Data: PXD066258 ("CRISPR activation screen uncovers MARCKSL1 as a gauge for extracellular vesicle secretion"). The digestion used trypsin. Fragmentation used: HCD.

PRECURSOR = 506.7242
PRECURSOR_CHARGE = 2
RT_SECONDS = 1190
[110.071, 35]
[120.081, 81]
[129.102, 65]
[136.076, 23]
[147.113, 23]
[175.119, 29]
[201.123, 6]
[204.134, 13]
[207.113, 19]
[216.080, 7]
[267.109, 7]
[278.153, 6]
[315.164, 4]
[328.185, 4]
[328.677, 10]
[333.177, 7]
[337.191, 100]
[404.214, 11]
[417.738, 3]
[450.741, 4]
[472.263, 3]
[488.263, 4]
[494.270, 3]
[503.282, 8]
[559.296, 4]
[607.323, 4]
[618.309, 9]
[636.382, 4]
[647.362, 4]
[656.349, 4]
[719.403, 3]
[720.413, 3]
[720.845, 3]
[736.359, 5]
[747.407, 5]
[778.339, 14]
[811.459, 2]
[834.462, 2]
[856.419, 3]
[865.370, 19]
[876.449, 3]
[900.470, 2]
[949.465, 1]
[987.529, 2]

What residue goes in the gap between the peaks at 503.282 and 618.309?
They sit 115.027 apart, and that matches aspartate (D) (residue mass 115.027).

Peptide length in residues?
Length: 9 residues.

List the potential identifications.
FSC[+57.0215]DVAEGK
Match probability: 99%

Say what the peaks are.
{"immonium F": 120.081, "y1-18": 129.102, "y1": 147.113, "y2": 204.134, "a2": 207.113, "y3-18": 315.164, "y3": 333.177, "y4": 404.214, "y5": 503.282, "y6": 618.309, "y7": 778.339, "y8": 865.370}